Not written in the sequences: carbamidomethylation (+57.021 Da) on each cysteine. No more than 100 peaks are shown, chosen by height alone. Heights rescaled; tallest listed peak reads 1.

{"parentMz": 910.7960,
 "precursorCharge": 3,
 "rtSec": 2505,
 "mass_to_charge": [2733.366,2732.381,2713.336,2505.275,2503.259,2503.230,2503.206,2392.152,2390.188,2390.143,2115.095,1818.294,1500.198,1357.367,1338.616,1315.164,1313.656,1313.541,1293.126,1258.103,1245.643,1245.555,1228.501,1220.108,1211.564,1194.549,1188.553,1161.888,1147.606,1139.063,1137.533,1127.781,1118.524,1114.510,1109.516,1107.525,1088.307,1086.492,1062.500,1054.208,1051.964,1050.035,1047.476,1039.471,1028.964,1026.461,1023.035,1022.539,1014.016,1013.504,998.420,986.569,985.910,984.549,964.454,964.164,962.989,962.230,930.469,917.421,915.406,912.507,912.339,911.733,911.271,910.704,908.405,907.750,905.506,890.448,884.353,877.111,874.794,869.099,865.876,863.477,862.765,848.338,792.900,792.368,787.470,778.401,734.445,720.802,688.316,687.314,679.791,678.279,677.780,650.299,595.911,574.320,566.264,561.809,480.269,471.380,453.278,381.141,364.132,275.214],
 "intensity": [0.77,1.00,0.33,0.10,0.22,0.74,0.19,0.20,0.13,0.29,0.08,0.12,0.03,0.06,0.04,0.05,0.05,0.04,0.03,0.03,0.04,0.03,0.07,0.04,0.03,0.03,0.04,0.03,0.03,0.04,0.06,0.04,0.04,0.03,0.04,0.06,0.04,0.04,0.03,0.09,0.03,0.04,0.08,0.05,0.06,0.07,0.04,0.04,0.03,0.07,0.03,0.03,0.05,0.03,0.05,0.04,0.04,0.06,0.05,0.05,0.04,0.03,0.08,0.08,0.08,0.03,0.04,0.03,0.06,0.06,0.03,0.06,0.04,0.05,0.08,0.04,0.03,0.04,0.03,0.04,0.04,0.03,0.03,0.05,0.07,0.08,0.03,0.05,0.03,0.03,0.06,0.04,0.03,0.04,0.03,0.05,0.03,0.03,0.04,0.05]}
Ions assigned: 734.445 = y6, 984.549 = y8, 1147.606 = y9, 574.320 = y9 2+, 1022.539 = y16 2+, 2115.095 = y17, 2390.143 = y19, 2503.230 = y20, 687.314 = b6, 792.368 = b13 2+, 917.421 = b15 2+, 1013.504 = y16-H2O 2+, 908.405 = b15-H2O 2+, 453.278 = internal PNLK, 688.316 = b6 M+1, 1023.035 = y16 2+ M+1
Assignment: NIIDCAPNLKEWEYSYYKPAKK 0.90
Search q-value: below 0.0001 | Protein match: DUF695 domain-containing protein (D1632_15400, A0A3M7LAE1) | Protein positions: 73-94 | Organism: Chryseobacterium nematophagum | Observed mass: 2729.366 Da | Stretches of unproven order: N1-I2, D4-C5, P7-E13, Y17-K22

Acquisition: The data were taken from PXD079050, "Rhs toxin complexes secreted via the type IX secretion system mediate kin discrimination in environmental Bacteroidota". The sample was sourced from Chryseobacterium nematophagum. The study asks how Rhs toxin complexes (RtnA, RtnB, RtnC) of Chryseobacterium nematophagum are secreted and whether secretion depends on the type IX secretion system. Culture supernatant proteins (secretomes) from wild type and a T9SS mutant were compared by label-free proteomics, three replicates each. Digestion enzyme: trypsin. The mass spectrometer used for acquisition was timsTOF HT.